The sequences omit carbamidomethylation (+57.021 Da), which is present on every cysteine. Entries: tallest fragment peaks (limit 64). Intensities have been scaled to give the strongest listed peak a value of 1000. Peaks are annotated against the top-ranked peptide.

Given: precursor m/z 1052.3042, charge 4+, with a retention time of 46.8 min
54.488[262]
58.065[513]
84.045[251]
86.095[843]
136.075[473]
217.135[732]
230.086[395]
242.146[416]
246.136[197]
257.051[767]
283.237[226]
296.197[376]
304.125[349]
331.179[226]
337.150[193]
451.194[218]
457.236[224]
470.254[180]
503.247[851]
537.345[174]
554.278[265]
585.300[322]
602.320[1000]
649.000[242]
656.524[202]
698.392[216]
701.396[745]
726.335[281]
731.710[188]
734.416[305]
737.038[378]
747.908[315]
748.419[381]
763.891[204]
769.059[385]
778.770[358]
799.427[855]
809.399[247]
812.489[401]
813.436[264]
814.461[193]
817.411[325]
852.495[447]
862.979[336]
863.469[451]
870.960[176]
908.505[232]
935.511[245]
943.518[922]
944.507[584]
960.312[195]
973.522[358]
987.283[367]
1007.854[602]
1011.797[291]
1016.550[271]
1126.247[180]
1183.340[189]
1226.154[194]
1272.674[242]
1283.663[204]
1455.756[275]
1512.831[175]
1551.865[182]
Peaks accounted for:
602.320 y5+
943.518 y8+
86.095 imm. L/I
701.396 y6+
217.135 a2+
136.075 imm. Y
748.419 y13-NH3++
585.300 y5-NH3+
747.908 y13-H2O++
84.045 imm. E-H2O
935.511 b16++
457.236 int LQTN
1283.663 b22++
1226.154 y21-NH3++
1512.831 y13+
Call: MIPPFTSIFLHEILVMVYGYTIQLQTNLELVVNNQK
Confidence in the match: 0.60
Precursor neutral mass: 4205.188 Da

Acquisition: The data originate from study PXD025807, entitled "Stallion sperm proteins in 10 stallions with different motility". Species sampled: Equus caballus. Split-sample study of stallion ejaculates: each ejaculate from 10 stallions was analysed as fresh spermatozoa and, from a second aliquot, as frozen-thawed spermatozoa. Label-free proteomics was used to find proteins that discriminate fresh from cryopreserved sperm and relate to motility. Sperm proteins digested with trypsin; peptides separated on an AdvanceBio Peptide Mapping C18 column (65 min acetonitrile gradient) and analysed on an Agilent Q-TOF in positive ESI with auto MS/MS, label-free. Cleaved with trypsin. Dissociation method: CID.